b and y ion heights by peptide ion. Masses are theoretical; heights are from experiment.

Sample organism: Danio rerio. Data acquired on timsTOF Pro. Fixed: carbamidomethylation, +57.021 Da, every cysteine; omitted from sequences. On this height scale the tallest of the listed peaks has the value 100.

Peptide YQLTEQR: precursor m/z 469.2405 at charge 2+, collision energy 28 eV
* 292.129  29 [b2]
* 303.178  13 [y2]
* 405.213  8 [b3]
* 432.220  27 [y3]
* 533.268  86 [y4]
* 635.304  8 [b5]
* 646.352  100 [y5]
* 774.410  56 [y6]

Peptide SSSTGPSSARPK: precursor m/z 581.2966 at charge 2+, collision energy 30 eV
* 262.103  8 [b3]
* 363.151  72 [b4]
* 400.267  32 [y3]
* 420.173  45 [b5]
* 471.304  47 [y4]
* 558.336  49 [y5]
* 604.257  9 [b7]
* 645.368  22 [y6]
* 691.289  38 [b8]
* 742.421  67 [y7]
* 799.442  100 [y8]
* 900.490  22 [y9]
* 918.428  55 [b10]
* 987.522  9 [y10]
* 1074.554  20 [y11]

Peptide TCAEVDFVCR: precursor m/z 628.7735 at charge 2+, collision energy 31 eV
* 262.086  36 [b2]
* 333.123  33 [b3]
* 335.150  62 [y2]
* 434.218  56 [y3]
* 462.165  47 [b4]
* 561.234  14 [b5]
* 581.286  100 [y4]
* 696.313  70 [y5]
* 795.382  55 [y6]
* 823.329  62 [b7]
* 922.398  30 [b8]
* 924.424  100 [y7]
* 995.461  31 [y8]

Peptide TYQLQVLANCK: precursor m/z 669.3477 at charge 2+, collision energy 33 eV
* 265.118  87 [b2]
* 307.143  49 [y2]
* 393.177  87 [b3]
* 421.186  91 [y3]
* 492.223  79 [y4]
* 506.261  62 [b4]
* 605.308  20 [y5]
* 634.320  20 [b5]
* 704.376  45 [y6]
* 733.388  24 [b6]
* 832.435  58 [y7]
* 846.472  10 [b7]
* 917.509  21 [b8]
* 945.519  100 [y8]
* 1073.577  40 [y9]

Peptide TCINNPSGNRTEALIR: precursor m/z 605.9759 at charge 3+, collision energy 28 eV
* 262.086  100 [b2]
* 351.711  41 [y6 2+]
* 375.170  28 [b3]
* 401.287  24 [y3]
* 429.761  34 [y7 2+]
* 472.324  51 [y4]
* 486.783  42 [y8 2+]
* 489.213  36 [b4]
* 515.294  16 [y9 2+]
* 558.810  38 [y10 2+]
* 601.367  31 [y5]
* 603.255  17 [b5]
* 607.336  38 [y11 2+]
* 664.357  20 [y12 2+]
* 702.414  28 [y6]
* 721.379  30 [y13 2+]
* 764.862  9 [b14 2+]
* 777.921  47 [y14 2+]
* 857.936  29 [y15 2+]

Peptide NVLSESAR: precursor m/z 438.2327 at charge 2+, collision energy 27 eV
* 333.188  76 [y3]
* 462.231  29 [y4]
* 549.263  79 [y5]
* 662.347  68 [y6]
* 761.415  100 [y7]

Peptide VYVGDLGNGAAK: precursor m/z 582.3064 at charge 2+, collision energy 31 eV
* 218.150  18 [y2]
* 263.139  22 [b2]
* 289.187  6 [y3]
* 346.208  10 [y4]
* 362.207  11 [b3]
* 419.229  16 [b4]
* 460.251  17 [y5]
* 517.273  58 [y6]
* 534.256  12 [b5]
* 630.357  53 [y7]
* 647.340  10 [b6]
* 745.384  32 [y8]
* 802.405  100 [y9]
* 901.474  56 [y10]
* 1064.537  15 [y11]